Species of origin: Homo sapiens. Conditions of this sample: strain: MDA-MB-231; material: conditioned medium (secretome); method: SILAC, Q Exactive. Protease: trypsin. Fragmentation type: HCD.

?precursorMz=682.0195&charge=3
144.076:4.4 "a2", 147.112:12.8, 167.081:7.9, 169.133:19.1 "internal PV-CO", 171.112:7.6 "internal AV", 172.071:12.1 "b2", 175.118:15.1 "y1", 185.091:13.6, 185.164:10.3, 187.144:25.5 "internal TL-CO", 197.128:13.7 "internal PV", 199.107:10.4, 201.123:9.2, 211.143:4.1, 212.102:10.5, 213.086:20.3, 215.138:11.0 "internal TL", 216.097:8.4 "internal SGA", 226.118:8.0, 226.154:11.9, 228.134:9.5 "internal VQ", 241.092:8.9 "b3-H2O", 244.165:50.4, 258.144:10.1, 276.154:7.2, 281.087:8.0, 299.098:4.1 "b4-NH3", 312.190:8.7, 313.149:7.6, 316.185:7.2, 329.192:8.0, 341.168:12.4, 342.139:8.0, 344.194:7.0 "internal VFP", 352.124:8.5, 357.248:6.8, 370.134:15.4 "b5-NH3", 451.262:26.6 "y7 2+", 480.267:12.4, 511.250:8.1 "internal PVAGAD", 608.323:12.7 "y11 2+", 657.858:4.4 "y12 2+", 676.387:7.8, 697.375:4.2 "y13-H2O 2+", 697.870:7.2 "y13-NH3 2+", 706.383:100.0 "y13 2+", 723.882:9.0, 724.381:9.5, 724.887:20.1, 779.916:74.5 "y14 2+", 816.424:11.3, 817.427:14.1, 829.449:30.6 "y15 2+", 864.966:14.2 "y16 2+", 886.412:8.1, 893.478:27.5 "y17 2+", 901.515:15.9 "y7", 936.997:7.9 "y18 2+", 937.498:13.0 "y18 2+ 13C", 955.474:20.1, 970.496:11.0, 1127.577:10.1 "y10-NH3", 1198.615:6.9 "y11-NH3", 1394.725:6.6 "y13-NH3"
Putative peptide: NGSGAVFPVAGADVQTLRER
Confidence: 90%
Close rivals: none found
Mods: none
Formula: C87H142N28O29
Calculated mass: 2043.0498 Da
Precursor mass error: -6.4 ppm
Share of listed intensity explained: 58%
Bond coverage: 10 of 19
From protein: Sulfhydryl oxidase 1 (QSOX1, O00391)
Protein positions: 130-149
Measured neutral mass: 2043.037 Da